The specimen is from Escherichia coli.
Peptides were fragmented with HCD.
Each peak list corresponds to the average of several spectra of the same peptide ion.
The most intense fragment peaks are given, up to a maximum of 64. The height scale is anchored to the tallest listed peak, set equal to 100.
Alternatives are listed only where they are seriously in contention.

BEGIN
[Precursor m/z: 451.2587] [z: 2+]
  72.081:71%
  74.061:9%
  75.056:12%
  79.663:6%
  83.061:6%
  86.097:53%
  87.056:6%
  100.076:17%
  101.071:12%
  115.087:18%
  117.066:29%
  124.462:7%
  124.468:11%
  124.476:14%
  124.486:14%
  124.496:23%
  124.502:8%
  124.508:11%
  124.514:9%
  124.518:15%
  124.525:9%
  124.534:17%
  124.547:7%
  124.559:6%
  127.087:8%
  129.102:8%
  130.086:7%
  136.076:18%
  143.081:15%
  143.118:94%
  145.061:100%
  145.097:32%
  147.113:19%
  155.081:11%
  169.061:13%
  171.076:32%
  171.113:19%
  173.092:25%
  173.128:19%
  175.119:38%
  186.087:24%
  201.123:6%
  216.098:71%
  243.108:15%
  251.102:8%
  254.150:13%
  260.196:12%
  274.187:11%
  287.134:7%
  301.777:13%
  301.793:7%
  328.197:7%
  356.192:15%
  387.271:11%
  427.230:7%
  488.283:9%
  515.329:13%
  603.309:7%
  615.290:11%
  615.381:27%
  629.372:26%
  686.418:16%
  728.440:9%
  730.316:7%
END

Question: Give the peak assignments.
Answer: 147.11 -> y1, 260.20 -> y2, 615.38 -> y6, 686.42 -> y7, 145.06 -> b2, 216.10 -> b3, 287.13 -> b4, 129.10 -> y1-H2O, 130.09 -> y1-NH3, 117.07 -> a2, 243.11 -> GAN internal, 356.19 -> GANL internal, 86.10 -> immonium L/I, 87.06 -> immonium N

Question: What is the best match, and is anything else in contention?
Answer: SGAAGANLLK (confidence 0.99)

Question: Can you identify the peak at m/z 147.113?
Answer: The signal at m/z 147.113 is annotated y1: the last residue (K), charge 1+.

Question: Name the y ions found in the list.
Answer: y1, y2, y6 and y7.